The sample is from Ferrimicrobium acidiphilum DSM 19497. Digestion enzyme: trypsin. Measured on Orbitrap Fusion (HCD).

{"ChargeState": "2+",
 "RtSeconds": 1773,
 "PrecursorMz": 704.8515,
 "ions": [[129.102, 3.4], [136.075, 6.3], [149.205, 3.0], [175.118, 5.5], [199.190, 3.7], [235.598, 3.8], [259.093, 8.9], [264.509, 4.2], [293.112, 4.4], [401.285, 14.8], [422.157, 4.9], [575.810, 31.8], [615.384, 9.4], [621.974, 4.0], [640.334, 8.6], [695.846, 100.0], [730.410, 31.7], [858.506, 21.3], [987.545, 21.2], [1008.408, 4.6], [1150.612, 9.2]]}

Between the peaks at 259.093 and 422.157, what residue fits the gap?
Observed difference: 163.064. Matching residue: tyrosine (Y). Residue mass: 163.063.

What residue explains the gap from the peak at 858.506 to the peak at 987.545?
The distance between the peaks is 129.039, which fits the residue mass of glutamate (E), 129.043.

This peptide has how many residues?
Peptide length = 11 residues.

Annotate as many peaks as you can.
695.846  prec-H2O^2
575.810  y9^2
730.410  y6
858.506  y7
987.545  y8
401.285  y3
615.384  y5
1150.612  y9
259.093  b2
640.334  y10^2
136.075  Y immonium
175.118  y1
422.157  b3
1008.408  b8
293.112  int EY

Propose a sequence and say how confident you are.
1. EEYEKDVDLLR | 0.99

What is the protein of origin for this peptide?
Methylmalonyl-CoA carboxyltransferase 12S subunit (FEAC_22110, A0A0D8FUT2), residues 452 to 462.